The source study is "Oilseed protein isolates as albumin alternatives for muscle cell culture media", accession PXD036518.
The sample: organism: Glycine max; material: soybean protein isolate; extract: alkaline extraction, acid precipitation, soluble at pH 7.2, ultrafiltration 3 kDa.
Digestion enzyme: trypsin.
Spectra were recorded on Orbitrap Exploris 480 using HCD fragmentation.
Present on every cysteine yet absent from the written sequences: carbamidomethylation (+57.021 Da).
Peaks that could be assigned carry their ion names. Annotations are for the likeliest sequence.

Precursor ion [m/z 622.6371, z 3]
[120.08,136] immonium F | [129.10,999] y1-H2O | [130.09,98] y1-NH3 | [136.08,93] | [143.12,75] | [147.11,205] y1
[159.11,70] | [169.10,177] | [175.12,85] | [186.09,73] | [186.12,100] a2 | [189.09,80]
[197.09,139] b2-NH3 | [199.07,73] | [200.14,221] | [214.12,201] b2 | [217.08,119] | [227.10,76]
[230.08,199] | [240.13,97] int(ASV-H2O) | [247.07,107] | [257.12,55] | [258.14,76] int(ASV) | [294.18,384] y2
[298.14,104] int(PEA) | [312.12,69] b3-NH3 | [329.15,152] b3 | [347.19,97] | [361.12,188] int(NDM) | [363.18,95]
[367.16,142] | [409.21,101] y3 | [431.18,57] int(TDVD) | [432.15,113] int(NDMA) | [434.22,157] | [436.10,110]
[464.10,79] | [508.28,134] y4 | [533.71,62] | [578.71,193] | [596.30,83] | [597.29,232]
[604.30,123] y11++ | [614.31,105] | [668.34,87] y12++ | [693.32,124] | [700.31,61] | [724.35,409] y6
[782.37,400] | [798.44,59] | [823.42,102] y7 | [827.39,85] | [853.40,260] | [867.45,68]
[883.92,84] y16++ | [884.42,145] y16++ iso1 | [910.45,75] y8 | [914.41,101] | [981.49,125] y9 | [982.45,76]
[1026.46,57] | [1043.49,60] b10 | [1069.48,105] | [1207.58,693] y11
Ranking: {"VNDMAKPEASVTDVDFK": "very strong, 99%"}
Calculated monoisotopic mass: 1864.8877 Da
Precursor error: +1.0 ppm
Explained intensity: 55%
Bond coverage: 13 of 16
Source protein: Seed maturation protein PM22 (PM22, Q9XER5)
Position in protein: 16-32
Species: Glycine max
Order not fixed by the main ion series: M4-A5, P7-E8, T12-D13